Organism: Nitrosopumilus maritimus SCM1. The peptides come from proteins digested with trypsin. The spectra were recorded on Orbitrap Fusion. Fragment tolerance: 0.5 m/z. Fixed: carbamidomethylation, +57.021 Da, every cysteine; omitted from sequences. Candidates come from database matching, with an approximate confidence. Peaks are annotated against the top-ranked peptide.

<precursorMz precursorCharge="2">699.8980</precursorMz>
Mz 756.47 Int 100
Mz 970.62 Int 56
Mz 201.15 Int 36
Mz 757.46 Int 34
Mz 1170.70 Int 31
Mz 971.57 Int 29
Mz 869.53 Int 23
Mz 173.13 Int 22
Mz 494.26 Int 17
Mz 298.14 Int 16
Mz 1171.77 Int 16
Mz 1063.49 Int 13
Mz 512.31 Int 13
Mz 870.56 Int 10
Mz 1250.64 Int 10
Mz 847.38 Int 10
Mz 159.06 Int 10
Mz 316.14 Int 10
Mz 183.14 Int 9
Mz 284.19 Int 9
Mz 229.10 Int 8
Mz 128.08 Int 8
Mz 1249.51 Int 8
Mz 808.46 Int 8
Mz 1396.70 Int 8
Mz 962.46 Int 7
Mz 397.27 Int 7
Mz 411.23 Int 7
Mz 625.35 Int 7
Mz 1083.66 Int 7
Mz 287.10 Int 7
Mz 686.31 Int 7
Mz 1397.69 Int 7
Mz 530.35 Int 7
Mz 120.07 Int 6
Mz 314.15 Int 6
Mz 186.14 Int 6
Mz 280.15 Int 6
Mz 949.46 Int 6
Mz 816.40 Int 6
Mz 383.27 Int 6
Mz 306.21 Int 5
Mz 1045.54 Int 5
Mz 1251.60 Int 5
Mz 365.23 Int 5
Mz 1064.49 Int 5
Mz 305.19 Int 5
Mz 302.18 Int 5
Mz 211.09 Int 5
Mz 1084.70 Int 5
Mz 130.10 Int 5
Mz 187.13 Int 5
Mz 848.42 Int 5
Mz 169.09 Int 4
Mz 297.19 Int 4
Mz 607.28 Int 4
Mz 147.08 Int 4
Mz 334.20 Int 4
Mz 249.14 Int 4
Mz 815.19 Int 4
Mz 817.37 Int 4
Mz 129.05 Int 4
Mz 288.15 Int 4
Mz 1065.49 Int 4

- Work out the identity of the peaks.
  756.47 [y6], 970.62 [y8], 1170.70 [y10], 229.10 [b2], 316.14 [b3], 383.27 [y3-H2O], 211.09 [b2-H2O], 298.14 [b3-H2O], 411.23 [b4-H2O], 625.35 [b6-H2O], 201.15 [a2], 512.31 [b5-H2O or y4-H2O], 869.53 [y7 or b8], 757.46 [y6 M+1], 971.57 [y8 M+1], 1171.77 [y10 M+1]

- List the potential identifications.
  EVSITIPEEILR [99%]

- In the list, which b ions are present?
  b2 and b3.

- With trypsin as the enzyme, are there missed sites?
  No, none.

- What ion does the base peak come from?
  At m/z 756.47: y6, corresponding to the last 6 residues (PEEILR), charge 1+.

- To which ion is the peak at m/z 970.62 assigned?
  The peak at m/z 970.62 comes from y8, that is, the last 8 residues (TIPEEILR), charge 1+.